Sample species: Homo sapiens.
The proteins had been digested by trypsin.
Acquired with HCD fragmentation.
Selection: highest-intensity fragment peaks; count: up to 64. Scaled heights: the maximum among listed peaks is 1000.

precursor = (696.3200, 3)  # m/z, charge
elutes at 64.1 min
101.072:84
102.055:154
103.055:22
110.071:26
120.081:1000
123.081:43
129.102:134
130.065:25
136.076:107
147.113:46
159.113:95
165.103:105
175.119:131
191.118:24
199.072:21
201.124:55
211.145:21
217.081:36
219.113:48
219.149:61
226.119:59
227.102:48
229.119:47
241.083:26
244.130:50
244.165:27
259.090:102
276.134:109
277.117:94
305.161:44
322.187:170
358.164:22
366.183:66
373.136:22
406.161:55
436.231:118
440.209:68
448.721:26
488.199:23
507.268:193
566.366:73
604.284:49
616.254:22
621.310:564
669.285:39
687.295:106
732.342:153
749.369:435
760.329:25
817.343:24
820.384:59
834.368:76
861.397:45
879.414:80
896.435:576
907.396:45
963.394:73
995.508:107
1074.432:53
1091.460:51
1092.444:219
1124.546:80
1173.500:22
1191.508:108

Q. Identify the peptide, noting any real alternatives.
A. DKN(+0.98)EQAFEEVFQNANFR [good]; alternatively DKNEQ(+0.98)AFEEVFQNANFR [speculative]
The site of the modification is ambiguous.

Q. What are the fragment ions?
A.
175.12 y1
322.19 y2
436.23 y3
507.27 y4
621.31 y5
749.37 y6
896.44 y7
448.72 y7²⁺
995.51 y8
1124.55 y9
244.13 b2
488.20 b4
616.25 b5
687.30 b6
834.37 b7
963.39 b8
1092.44 b9
1191.51 b10
305.16 y2-NH3
604.28 y5-NH3
732.34 y6-NH3
879.41 y7-NH3
440.21 y7-NH3²⁺
226.12 b2-H2O
227.10 b2-NH3
669.29 b6-H2O
817.34 b7-NH3
1074.43 b9-H2O
1173.50 b10-H2O
191.12 internal AF-CO
201.12 internal EV-CO
219.11 internal AF
229.12 internal EV
276.13 internal FQ
277.12 internal FE
358.16 internal EEV
373.14 internal N(+0.98)EQ
406.16 internal FEE
101.07 Imm-Q
102.06 Imm-E
120.08 Imm-F

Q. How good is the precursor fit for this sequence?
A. m/z calculated: 696.3203. Resulting error: -0.5 ppm.

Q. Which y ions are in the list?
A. y1, y2, y3, y4, y5, y6, y7, y8 and y9.

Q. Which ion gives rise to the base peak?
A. The ion Imm-F accounts for m/z 120.081: the immonium ion of phenylalanine.